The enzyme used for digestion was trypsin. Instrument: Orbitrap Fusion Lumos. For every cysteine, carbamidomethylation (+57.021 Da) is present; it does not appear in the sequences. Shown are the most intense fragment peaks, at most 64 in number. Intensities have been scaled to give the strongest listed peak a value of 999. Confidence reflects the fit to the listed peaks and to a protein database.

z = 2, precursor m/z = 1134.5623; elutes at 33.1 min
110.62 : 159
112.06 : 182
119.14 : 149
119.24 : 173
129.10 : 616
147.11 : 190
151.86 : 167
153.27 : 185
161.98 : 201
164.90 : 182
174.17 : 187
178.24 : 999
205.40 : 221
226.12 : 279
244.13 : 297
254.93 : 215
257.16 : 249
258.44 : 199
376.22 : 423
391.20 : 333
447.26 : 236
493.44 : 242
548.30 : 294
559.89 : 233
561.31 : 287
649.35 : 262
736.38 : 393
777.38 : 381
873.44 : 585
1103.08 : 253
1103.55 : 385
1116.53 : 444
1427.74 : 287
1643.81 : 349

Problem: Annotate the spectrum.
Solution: 147.11 = y(1), 376.22 = y(3), 447.26 = y(4), 548.30 = y(5), 649.35 = y(6), 736.38 = y(7), 873.44 = y(8), 244.13 = b(2), 391.20 = b(3), 561.31 = b(5), 777.38 = b(7), 129.10 = y(1)-H2O, 257.16 = y(2)-H2O, 1427.74 = y(14)-CH4SO, 1643.81 = y(16)-CH4SO, 226.12 = b(2)-H2O

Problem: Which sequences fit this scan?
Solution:
1. DKFGITDGLM(ox)TTVHSTTATQK 99%

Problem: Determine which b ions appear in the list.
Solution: b2, b3, b5 and b7.

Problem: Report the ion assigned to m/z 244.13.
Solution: m/z 244.13 is b(2): the first 2 residues (DK), charge 1+.

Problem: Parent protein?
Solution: Glyceraldehyde-3-phosphate dehydrogenase (gap, A0A0S3UIF6), residues 169 to 189; it is shared, with other genes numbering 1.

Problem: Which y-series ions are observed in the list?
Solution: y1, y3, y4, y5, y6, y7 and y8.